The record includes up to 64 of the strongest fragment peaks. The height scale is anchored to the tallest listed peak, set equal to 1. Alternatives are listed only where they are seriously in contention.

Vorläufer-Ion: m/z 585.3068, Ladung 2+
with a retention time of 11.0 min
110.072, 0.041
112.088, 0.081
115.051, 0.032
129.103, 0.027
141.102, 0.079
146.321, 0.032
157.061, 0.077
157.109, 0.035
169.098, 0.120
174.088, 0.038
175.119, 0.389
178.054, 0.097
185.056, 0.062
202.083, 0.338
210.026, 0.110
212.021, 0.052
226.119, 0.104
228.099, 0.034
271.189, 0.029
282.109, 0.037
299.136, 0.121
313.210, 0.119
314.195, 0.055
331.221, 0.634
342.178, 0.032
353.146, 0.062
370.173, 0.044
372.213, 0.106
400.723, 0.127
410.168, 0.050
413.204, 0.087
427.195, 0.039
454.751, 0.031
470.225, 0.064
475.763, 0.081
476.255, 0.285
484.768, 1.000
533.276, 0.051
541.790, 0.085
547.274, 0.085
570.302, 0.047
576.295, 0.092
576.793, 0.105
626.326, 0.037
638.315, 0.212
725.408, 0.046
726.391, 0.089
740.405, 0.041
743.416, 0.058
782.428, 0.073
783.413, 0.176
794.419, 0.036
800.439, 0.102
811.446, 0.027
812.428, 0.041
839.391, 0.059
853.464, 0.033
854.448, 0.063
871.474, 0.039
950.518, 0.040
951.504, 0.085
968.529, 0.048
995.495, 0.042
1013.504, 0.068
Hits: {"SNPAGPSIDRR": 0.99}
Molecular formula: C47H80N18O17 | Mass error: +3.6 ppm | Matched intensity: 82% | Bond coverage: 7 of 10 | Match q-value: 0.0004 | Organism: Candidatus Nitrospira | Residues the ladder does not order: P6-D9
Fragment annotation:
175.119: y1
331.221: y2
743.416: y6
372.213: y6++
800.439: y7
400.723: y7++
871.474: y8
968.529: y9
484.768: y9++
541.790: y10++
202.083: b2
299.136: b3
370.173: b4
427.195: b5
839.391: b9
995.495: b10
157.109: y1-H2O
313.210: y2-H2O
314.195: y2-NH3
725.408: y6-H2O
726.391: y6-NH3
782.428: y7-H2O
783.413: y7-NH3
853.464: y8-H2O
854.448: y8-NH3
950.518: y9-H2O
951.504: y9-NH3
475.763: y9-H2O++
476.255: y9-NH3++
533.276: y10-NH3++
185.056: b2-NH3
282.109: b3-NH3
353.146: b4-NH3
410.168: b5-NH3
174.088: a2
342.178: a4
576.295: precursor-H2O++
576.793: precursor-NH3++
141.102: internal PA-CO
169.098: internal PA
226.119: internal PAG
413.204: internal PSID
112.088: immonium R-NH3

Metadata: Sample: Candidatus Nitrospira inopinata. Peptides were generated by digestion with trypsin. Acquisition: HCD on Q Exactive HF.